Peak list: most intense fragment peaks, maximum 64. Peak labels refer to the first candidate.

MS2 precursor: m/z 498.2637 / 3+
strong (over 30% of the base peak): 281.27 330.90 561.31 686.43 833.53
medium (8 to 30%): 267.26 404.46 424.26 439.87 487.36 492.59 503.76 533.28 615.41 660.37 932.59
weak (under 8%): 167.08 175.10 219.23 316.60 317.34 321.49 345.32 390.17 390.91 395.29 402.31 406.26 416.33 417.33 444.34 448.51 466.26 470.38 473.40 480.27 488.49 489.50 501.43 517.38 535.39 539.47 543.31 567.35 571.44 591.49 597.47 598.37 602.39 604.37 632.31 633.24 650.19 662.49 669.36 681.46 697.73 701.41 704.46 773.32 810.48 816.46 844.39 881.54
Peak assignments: y7 = 833.53; b5^2 = 281.27; y6 = 686.43; b5 = 561.31; b6^2 = 330.90; b4 = 424.26; y5 = 615.41; y4 = 487.36; y8 = 932.59; b7^2 = 404.46; b8^2 = 439.87; precursor-H2O^3 = 492.59; a5 = 533.28; b6 = 660.37; b9^2 = 503.76; y3 = 416.33; y1 = 175.10; b5-H2O = 543.31; y4 isotope = 488.49; y9^2 = 535.39; b4-H2O = 406.26
Plausible peptides:
1. (cam)-HSAAHVFAQALQR [50%]
2. H(cam)SAAHVFAQALQR [40%]
The site of the modification is ambiguous.
Precursor neutral mass: 1491.769 Da

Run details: Sample details: run type: fraction series; organism: Candidatus Nanohaloarchaeum antarcticus with Halorubrum lacusprofundi (enrichment co-culture); material: cells (whole cell protein extract); extract: SDS-PAGE gel slice, in-gel trypsin digest; fraction: gel slice 95-175 kDa. The protease here was trypsin. Measured on Orbitrap Fusion Lumos. Fragment masses are of low resolution, good to about 0.5 m/z.